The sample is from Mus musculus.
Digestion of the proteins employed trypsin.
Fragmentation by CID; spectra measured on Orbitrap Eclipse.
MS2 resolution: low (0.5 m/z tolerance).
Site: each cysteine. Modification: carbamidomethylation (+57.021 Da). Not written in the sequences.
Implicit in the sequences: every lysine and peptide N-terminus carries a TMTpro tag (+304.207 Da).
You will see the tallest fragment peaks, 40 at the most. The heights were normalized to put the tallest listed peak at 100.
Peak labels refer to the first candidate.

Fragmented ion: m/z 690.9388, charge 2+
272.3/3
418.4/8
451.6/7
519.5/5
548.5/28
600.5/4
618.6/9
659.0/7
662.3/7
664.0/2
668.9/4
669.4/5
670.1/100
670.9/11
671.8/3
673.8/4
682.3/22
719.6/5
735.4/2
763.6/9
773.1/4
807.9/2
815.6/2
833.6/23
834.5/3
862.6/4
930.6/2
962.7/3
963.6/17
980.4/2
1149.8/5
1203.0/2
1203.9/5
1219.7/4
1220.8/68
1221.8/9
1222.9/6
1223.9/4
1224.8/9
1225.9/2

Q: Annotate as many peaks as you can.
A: {"548.5": "y2", "833.6": "b5", "682.3": "precursor-18(2+)", "963.6": "y6", "763.6": "y4", "618.6": "b3", "418.4": "b1", "719.6": "b4", "519.5": "b2", "862.6": "y5", "600.5": "b3-18", "834.5": "b5 M+1", "815.6": "b5-18", "930.6": "b6"}

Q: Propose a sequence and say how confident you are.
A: LTVTNPK [0.99]

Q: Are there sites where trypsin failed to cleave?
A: No, none.